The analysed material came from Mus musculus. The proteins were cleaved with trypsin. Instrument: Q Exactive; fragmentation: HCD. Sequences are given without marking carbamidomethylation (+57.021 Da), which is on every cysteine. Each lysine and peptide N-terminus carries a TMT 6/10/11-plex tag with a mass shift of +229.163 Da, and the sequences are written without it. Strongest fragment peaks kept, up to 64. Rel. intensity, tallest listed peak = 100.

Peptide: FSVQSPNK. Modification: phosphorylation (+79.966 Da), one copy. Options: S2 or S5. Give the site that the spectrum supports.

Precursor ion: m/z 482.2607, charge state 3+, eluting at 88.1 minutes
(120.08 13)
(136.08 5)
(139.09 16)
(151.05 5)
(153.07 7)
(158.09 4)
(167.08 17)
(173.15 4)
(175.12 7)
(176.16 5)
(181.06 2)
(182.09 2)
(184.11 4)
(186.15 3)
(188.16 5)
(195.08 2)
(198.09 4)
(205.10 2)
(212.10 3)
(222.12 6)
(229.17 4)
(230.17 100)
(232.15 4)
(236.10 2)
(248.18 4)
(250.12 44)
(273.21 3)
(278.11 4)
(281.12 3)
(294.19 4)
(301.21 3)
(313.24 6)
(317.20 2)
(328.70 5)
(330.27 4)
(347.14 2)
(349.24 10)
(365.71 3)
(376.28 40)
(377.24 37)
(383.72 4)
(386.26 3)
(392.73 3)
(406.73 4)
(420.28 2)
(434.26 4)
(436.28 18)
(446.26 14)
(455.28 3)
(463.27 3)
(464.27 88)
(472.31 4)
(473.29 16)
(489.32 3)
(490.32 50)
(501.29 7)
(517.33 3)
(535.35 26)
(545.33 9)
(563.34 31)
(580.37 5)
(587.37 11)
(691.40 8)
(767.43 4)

The location is S5: FSVQS[Phospho]PNK. What is seen for b2 at 464.27, b3 at 563.34 and b4 at 691.40 fits S5 and does not fit S2.

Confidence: 99%
Labelled peaks: 376.28: y1, 490.32: y2, 587.37: y3, 294.19: y3^2, 377.24: b1, 464.27: b2, 563.34: b3, 691.40: b4, 472.31: y2-H2O, 473.29: y2-NH3, 328.70: y4-H3PO4^2, 392.73: y5-H3PO4^2, 446.26: b2-H2O, 545.33: b3-H2O, 349.24: a1, 436.28: a2, 535.35: a3, 184.11: internal PN-CO, 212.10: internal PN, 120.08: imm. F, 230.17: cleaved tag